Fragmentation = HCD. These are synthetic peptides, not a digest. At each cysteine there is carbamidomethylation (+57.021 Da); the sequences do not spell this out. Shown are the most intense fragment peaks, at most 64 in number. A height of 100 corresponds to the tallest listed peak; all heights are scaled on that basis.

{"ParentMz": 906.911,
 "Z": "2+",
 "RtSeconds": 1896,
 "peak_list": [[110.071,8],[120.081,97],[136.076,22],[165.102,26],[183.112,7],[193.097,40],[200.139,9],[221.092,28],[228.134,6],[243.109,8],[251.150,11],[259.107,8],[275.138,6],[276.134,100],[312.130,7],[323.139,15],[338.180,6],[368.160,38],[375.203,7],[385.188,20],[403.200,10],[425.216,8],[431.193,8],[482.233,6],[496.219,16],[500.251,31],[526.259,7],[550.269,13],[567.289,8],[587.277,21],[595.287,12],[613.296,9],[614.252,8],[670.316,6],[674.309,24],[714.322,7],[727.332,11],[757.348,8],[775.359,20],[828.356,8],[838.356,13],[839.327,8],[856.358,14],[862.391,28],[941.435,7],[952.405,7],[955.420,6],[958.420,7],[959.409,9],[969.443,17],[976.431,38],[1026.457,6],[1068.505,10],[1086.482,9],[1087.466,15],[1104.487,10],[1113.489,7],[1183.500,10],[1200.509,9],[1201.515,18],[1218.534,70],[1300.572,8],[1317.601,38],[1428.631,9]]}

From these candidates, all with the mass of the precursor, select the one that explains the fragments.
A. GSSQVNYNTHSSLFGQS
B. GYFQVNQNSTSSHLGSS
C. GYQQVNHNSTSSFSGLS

B (GYFQVNQNSTSSHLGSS). Matches among the b and y ions: 3 for A, 13 for B and 2 for C.

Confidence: 99%
Explained peaks: imm. H at 110.071 | imm. F at 120.081 | imm. Y at 136.076 | a2 at 193.097 | int(QV-CO) at 200.139 | b2 at 221.092 | int(QV) at 228.134 | int(NQ) at 243.109 | int(HL) at 251.150 | int(FQ) at 276.134 | int(SSH) at 312.130 | int(SHL) at 338.180 | b3 at 368.160 | int(FQV) at 375.203 | int(SSHL) at 425.216 | y5-H2O at 482.233 | b4 at 496.219 | y5 at 500.251 | a5 at 567.289 | y6 at 587.277 | b5 at 595.287 | y7 at 674.309 | y14-H2O^2 at 714.322 | y8-H2O at 757.348 | y8 at 775.359 | y9 at 862.391 | y10-H2O at 958.420 | y10-NH3 at 959.409 | y10 at 976.431 | y11-H2O at 1086.482 | y11-NH3 at 1087.466 | y11 at 1104.487 | y12-NH3 at 1201.515 | y12 at 1218.534 | y13-NH3 at 1300.572 | y13 at 1317.601 | y14-NH3 at 1428.631